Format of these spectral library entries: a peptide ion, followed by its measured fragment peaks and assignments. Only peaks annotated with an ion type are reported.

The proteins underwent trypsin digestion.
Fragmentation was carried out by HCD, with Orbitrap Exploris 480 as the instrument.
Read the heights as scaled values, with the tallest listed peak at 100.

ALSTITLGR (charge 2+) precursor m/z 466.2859
157.134 67 [a2]
158.093 8 [y1-NH3]
175.120 31 [y1]
185.130 28 [b2]
345.229 22 [y3]
446.274 37 [y4]
559.361 28 [y5]
660.408 23 [y6]
747.440 100 [y7]
Confidence: secure, 99%

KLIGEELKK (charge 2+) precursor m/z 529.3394
101.108 6 [a1]
129.103 100 [y1-H2O]
130.087 8 [y1-NH3]
147.114 19 [y1]
187.073 2 [int. GE]
214.193 2 [a2]
224.177 4 [b2-H2O]
225.161 5 [b2-NH3]
242.187 12 [b2]
257.199 2 [y2-H2O]
275.209 7 [y2]
316.116 4 [int. GEE]
327.279 2 [a3]
337.261 4 [b3-H2O]
338.246 1 [b3-NH3]
355.273 6 [b3]
388.294 6 [y3]
429.199 8 [int. IGEE]
465.291 4 [y8 2+]
517.340 5 [y4]
520.333 7 [prec-H2O 2+]
520.826 19 [prec-NH3 2+]
541.341 2 [b5]
646.383 2 [y5]
652.374 1 [b6-H2O]
670.380 10 [b6]
685.394 1 [y6-H2O]
703.403 30 [y6]
765.456 1 [b7-H2O]
766.446 2 [b7-NH3]
783.465 13 [b7]
816.487 62 [y7]
911.563 13 [b8]
929.572 42 [y8]
Confidence: secure, 99%

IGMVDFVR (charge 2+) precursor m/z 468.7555
104.054 25 [immonium M]
120.081 1 [immonium F]
143.119 4 [a2]
161.075 1 [int. GM-CO]
171.114 12 [b2]
175.120 7 [y1]
189.070 3 [int. GM]
203.122 7 [int. MV-CO]
231.117 2 [int. MV]
257.163 1 [y2-NH3]
274.190 2 [y2]
302.156 5 [b3]
362.174 2 [int. VDF]
404.233 1 [y3-NH3]
421.258 18 [y3]
519.260 1 [y4-NH3]
536.286 32 [y4]
635.355 35 [y5]
766.396 25 [y6]
823.418 100 [y7]
Confidence: secure, 99%

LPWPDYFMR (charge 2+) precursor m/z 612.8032
120.082 10 [immonium F]
136.076 5 [immonium Y]
159.093 18 [immonium W]
175.121 6 [y1]
183.150 23 [a2]
211.146 19 [b2]
616.298 16 [y4]
828.376 100 [y6]
1014.446 15 [y7]
Confidence: probable, 95%